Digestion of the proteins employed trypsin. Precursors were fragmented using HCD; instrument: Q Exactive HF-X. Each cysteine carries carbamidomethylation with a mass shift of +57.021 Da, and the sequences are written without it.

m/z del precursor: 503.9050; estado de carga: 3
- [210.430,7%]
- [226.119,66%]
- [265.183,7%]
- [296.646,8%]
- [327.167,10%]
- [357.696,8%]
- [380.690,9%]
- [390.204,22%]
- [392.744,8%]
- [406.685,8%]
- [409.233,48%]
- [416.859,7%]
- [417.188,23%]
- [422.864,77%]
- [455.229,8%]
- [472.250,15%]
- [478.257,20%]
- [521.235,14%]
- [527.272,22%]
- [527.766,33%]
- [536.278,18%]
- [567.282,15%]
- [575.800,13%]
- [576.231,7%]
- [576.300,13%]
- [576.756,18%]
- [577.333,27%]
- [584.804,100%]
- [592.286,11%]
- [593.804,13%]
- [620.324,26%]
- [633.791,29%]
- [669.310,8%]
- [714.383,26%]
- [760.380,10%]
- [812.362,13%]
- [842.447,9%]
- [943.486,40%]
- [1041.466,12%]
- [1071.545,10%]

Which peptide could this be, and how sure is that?
  ATAPQTQHVS(ph)PMR(+6) [0.99]

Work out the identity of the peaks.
{"b3-H2O+": 226.119, "internal PQT": 327.167, "y6-H3PO4++": 357.696, "y6++": 406.685, "y3+": 409.233, "y10+++": 422.864, "y8-H3PO4++": 472.250, "y4-H3PO4+": 478.257, "y8++": 521.235, "y9-H3PO4++": 536.278, "y4+": 576.231, "y9-NH3++": 576.756, "y10-H3PO4++": 584.804, "internal PQTQH": 592.286, "y11-H3PO4++": 620.324, "y10++": 633.791, "y11++": 669.310, "y6-H3PO4+": 714.383, "y6+": 812.362, "y7-H3PO4+": 842.447, "y8-H3PO4+": 943.486, "y8+": 1041.466, "y9-H3PO4+": 1071.545}